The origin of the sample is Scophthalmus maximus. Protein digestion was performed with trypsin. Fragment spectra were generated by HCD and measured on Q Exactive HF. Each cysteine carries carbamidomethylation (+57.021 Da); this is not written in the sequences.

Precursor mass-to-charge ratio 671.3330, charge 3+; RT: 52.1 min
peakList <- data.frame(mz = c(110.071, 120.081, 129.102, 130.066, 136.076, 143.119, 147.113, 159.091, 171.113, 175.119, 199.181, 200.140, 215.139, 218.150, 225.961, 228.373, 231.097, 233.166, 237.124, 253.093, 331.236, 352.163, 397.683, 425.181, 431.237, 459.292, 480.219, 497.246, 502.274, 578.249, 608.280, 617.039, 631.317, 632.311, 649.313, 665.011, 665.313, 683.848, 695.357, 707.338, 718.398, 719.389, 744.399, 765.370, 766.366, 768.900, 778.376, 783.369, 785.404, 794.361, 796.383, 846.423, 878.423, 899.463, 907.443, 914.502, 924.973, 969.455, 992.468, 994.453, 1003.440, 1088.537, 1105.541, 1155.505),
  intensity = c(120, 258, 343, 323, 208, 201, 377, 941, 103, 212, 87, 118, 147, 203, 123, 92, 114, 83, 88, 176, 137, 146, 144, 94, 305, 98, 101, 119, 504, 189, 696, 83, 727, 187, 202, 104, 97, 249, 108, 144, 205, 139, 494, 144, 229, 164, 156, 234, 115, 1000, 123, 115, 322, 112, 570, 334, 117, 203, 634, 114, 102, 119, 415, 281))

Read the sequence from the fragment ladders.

In neutral form, the 3+ precursor at m/z 671.3330 has a mass of 2010.977 Da.

y-ion ladder, read starting at the C-terminus, from H2O plus a proton (19.018):
y1 147.113: +128.095 = K
y2 218.150: +71.037 = A
y3 331.236: +113.086 = L/I
y4 459.292: +128.056 = Q
y6 718.398: +259.106 = perhaps C(+57.02) + V, or M + Q (order unknown)
y7 878.423: +160.025 = C(+57.02)
y8 992.468: +114.045 = N
y9 1105.541: +113.073 = L/I
Final y -> MH+: 906.44 = a gap that this step does not resolve

b series | from N-terminus | start H+ (1.007):
b2 253.093: +252.086 = perhaps D + H (order unknown)
b3 352.163: +99.070 = V
b 480.219: +128.056 = perhaps Q, or A + G (order unknown)
b 608.280: +128.061 = Q
b 794.361: +186.081 = W
b 907.443: +113.082 = L/I

Partial sequence: [gap 252.086]V[gap 128.056]QWLLNC[gap 259.106]QLAK. Mass does not tell L from I, so L stands for either.

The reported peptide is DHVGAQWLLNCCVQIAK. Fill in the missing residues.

Gap 252.086 -> DH (252.086)
Gap 128.056 -> GA (128.059)
Gap 259.106 -> C(cam)V (259.099)
The peptide's calculated mass is 2010.977 Da.

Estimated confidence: almost certain
Peak assignments:
| m/z | ion |
|---|---|
| 110.071 | imm H |
| 129.102 | y1-H2O |
| 147.113 | y1 |
| 159.091 | imm W |
| 200.140 | y2-H2O |
| 218.150 | y2 |
| 253.093 | b2 |
| 331.236 | y3 |
| 352.163 | b3 |
| 397.683 | b7++ |
| 459.292 | y4 |
| 480.219 | b5 |
| 608.280 | b6 |
| 718.398 | y6 |
| 766.366 | a7 |
| 794.361 | b7 |
| 878.423 | y7 |
| 907.443 | b8 |
| 992.468 | y8 |
| 1088.537 | y9-NH3 |
| 1105.541 | y9 |
Another precursor seems to contribute: SEHAVTSAWEGLLEAGQAR, charge 3, m/z 671.33; its peaks: y1 175.119, b4 425.181, y4 431.237, y5 502.274, y6 631.317, y7 744.399, b8 783.369, y9 914.502, b11 1155.505